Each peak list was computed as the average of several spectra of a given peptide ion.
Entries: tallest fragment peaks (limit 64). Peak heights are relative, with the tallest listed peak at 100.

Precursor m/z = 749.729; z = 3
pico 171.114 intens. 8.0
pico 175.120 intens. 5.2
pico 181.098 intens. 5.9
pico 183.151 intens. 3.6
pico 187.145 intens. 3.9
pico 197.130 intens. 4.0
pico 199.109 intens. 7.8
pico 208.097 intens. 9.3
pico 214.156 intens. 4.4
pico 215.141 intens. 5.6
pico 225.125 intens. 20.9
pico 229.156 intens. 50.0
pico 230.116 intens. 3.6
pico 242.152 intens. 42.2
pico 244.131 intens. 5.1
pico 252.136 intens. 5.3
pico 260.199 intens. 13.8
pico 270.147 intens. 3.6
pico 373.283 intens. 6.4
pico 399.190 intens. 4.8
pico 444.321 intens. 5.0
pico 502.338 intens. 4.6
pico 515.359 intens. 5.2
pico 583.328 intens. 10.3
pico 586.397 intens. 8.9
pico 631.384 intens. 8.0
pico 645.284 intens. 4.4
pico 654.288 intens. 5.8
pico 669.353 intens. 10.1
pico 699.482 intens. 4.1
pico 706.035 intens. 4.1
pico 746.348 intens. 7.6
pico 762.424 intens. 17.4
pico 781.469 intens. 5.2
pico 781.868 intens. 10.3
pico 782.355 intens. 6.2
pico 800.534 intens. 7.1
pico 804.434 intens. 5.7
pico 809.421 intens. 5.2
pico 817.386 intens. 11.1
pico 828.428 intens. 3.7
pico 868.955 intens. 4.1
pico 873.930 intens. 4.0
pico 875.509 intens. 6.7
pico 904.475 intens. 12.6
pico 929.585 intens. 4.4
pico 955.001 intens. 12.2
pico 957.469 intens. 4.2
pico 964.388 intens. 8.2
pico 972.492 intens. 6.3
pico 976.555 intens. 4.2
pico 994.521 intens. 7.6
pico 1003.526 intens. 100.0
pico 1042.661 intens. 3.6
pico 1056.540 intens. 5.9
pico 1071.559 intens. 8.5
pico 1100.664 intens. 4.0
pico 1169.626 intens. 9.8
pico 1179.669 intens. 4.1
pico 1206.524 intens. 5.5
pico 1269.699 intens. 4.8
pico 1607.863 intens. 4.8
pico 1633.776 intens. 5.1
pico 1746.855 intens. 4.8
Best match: IQPTAEGEELDLETLAAALLK and a sodium ion in place of a proton (+21.982 Da), position not fixed by the fragments, probability 0.99
From protein: ATP-dependent RNA helicase DeaD (deaD, P0A9P6)
Location: 410-430
Protein's organism: Escherichia coli
Identified fragments: {"260.20": "y2", "373.28": "y3", "187.15": "y3++", "444.32": "y4", "515.36": "y5", "586.40": "y6", "699.48": "y7", "800.53": "y8", "1042.66": "y10", "1179.67": "y11", "1607.86": "y15", "804.43": "y15++", "868.96": "y16++", "904.48": "y17++", "955.00": "y18++", "1003.53": "y19++", "669.35": "y19+++", "242.15": "b2", "994.52": "y19-H2O++", "225.13": "b2-NH3", "214.16": "a2", "171.11": "internal PT-CO", "181.10": "internal PT-H2O", "197.13": "internal TL-H2O", "199.11": "internal PT", "215.14": "internal TL", "252.14": "internal PTA-H2O", "270.15": "internal PTA", "399.19": "internal PTAE"}

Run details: Material from Escherichia coli was analysed. Peptide fragmentation: HCD.